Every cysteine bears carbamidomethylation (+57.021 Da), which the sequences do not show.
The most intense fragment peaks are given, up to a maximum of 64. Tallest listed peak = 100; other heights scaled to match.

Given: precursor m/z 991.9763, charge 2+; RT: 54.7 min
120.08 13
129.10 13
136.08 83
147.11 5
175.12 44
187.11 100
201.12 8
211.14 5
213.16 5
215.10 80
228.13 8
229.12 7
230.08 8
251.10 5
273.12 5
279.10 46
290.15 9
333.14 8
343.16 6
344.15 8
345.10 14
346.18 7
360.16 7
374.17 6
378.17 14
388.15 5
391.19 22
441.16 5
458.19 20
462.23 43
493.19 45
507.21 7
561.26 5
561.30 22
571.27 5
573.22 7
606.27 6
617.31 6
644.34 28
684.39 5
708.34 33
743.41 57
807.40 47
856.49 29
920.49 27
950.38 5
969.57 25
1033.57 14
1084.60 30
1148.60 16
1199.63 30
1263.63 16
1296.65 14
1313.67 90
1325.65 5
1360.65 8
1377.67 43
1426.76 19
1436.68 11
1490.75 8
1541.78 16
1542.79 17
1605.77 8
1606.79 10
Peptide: DVYDINDDLIVM(ox)VATDR (99%)
Modifications: oxidation on M12; Monoisotopic mass: 1981.9303 Da; Error: +3.9 ppm; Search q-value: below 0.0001
Fragment matches: 136.08 is immonium Y, 175.12 is y1, 187.11 is a2, 201.12 is internal DI-CO, 213.16 is internal IV, 215.10 is b2, 228.13 is internal IN, 229.12 is internal DI, 230.08 is internal ND, 251.10 is internal YD-CO, 273.12 is y2-NH3, 279.10 is internal YD, 290.15 is y2, 343.16 is internal DIN, 344.15 is internal DDL, 345.10 is internal NDD, 346.18 is internal VM(ox)V, 360.16 is b3-H2O, 374.17 is y3-NH3, 378.17 is b3, 391.19 is y3, 458.19 is internal DIND, 462.23 is y4, 493.19 is b4, 561.30 is y5, 606.27 is b5, 644.34 is y6-CH4SO, 708.34 is y6, 743.41 is y7-CH4SO, 807.40 is y7, 856.49 is y8-CH4SO, 920.49 is y8, 950.38 is b8, 969.57 is y9-CH4SO, 1033.57 is y9, 1084.60 is y10-CH4SO, 1148.60 is y10, 1199.63 is y11-CH4SO, 1263.63 is y11, 1313.67 is y12-CH4SO, 1360.65 is y12-NH3, 1377.67 is y12, 1426.76 is y13-CH4SO, 1490.75 is y13, 1541.78 is y14-CH4SO, 1542.79 is y14-CH4SO M+1, 1605.77 is y14

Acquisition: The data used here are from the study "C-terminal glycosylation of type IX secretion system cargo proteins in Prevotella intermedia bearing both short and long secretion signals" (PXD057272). Organism: Prevotella intermedia ATCC 25611 = DSM 20706. Recorded for this sample: strain: ATCC 25611; medium: brain-heart infusion and tryptic soy broth with hemin, vitamin K and cysteine; time: 24 h growth. Protease for the digest: trypsin. Analysis was carried out on Orbitrap Fusion Lumos.